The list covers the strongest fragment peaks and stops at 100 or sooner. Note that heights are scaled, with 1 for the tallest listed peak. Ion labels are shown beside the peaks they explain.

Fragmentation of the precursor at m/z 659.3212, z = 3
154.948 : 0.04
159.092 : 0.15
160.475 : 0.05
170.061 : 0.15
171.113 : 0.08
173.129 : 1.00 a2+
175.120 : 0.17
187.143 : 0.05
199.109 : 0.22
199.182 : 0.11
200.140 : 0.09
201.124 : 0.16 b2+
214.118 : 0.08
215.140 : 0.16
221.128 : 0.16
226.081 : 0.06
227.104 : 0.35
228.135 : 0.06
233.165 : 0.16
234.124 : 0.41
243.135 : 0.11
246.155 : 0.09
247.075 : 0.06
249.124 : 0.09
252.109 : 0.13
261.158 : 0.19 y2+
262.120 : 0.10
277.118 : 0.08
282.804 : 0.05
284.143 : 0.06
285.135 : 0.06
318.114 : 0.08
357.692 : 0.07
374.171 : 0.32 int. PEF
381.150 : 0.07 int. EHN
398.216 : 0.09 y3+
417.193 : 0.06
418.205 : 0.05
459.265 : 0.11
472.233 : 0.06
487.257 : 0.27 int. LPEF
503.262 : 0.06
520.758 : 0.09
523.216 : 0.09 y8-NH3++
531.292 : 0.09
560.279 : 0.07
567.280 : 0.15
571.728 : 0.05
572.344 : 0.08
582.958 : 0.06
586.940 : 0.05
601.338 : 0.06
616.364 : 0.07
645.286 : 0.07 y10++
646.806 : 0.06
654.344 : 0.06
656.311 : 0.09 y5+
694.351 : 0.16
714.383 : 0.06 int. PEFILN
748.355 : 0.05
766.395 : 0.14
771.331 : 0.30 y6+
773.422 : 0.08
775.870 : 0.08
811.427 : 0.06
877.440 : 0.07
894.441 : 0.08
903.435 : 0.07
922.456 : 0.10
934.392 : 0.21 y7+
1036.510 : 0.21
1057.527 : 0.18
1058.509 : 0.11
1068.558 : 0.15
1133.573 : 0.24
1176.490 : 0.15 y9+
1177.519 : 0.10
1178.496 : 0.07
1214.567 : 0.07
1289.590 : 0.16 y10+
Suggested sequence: SLPEFILNQYDEEHNK (confidence 99%)
Theoretical neutral mass: 1974.9323 Da | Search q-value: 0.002 | Peptide ends: one end was not made by the enzyme | Order not shown by the fragments: S1-L2, P3-I6, N8-Q9, N15-K16

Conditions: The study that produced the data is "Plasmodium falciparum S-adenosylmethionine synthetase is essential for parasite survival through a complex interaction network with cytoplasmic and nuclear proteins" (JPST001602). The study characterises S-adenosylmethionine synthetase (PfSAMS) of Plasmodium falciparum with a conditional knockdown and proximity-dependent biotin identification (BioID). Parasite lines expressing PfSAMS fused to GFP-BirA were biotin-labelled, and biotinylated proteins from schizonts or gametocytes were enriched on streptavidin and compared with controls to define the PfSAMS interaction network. Experimental condition: organism: Plasmodium falciparum; strain: NF54; extract: streptavidin pull-down of biotinylated proteins; method: nanoLC-MS/MS Orbitrap Exploris 480 DDA positive mode. Digestion protease: trypsin. Fragmentation method: HCD.